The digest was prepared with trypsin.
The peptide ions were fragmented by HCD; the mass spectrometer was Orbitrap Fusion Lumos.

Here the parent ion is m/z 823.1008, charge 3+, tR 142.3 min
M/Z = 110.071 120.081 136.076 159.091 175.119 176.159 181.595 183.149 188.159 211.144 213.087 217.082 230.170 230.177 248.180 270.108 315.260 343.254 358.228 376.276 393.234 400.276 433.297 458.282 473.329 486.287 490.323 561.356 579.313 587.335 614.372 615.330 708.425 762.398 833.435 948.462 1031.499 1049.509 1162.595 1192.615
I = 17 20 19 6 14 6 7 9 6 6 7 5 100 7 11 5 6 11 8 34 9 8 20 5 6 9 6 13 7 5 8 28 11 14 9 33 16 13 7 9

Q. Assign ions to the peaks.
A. 376.276 (y_1); 433.297 (y_2); 561.356 (y_3); 708.425 (y_4); 1192.615 (y_9); 358.228 (b_1); 486.287 (b_2); 615.330 (b_3); 762.398 (b_4); 833.435 (b_5); 948.462 (b_6); 1049.509 (b_7); 1162.595 (b_8); 1031.499 (b_7-H2O); 587.335 (a_3); 183.149 (int. LP-CO); 211.144 (int. LP); 213.087 (int. PD); 217.082 (int. DT); 120.081 (immonium F); 230.170 (cleaved tag)

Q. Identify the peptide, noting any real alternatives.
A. [TMT6plex]-QQEFADTLLPDSNAFQGK[TMT6plex]
Posterior probability: 99%

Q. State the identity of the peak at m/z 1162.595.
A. m/z 1162.595 is assigned as b_8, that is, the first 8 residues (QQEFADTL), charge 1+.

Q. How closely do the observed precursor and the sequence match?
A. Taking 823.1005 as the calculated m/z, the error equals +0.4 ppm.

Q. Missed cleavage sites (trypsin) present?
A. No.

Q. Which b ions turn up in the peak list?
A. b1, b2, b3, b4, b5, b6, b7 and b8.